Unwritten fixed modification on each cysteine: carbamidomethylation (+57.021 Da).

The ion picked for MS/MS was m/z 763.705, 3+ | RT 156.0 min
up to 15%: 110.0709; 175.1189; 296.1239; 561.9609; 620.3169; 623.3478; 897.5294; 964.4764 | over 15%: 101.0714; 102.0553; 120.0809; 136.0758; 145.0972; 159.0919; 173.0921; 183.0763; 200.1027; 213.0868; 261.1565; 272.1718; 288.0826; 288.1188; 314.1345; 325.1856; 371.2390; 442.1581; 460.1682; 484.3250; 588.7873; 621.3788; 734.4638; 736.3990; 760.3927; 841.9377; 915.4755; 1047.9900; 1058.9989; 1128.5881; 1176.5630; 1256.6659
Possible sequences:
1. TADGDFPDTIQCAYIHLVPR: 0.99
PTMs: only the fixed ones | Monoisotopic mass: 2288.0896 Da | Bonds covered: 13 of 19 | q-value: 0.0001 | Protein: Kallikrein-6 isoform A preproprotein (KLK6, F6XIP4) | Taxon: Macaca mulatta | Residues the ladder does not order: T1-A2, G4-D5, P7-I10, C12-A13
What each peak is: 145.0972 a2, 173.0921 b2, 272.1718 y2, 841.9377 y14²⁺, 120.0809 imm F, 371.2390 y3, 621.3788 y5, 1256.6659 y10, 1128.5881 y9, 288.0826 DGD internal, 136.0758 imm Y, 915.4755 y15²⁺, 460.1682 b5, 101.0714 imm Q, 288.1188 b3, 484.3250 y4, 314.1345 PDT internal, 442.1581 b5-H2O, 734.4638 y6, 1058.9989 y18²⁺, 213.0868 PD internal, 897.5294 y7, 110.0709 imm H, 296.1239 PDT-H2O internal, 175.1189 y1, 964.4764 y16-NH3²⁺, 620.3169 y10-NH3²⁺

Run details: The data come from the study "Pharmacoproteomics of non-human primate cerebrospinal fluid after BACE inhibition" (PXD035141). Taxonomy: Macaca mulatta. Experimental condition: material: cerebrospinal fluid. The proteins were cleaved with trypsin. How were the spectra acquired? On Q Exactive, using HCD.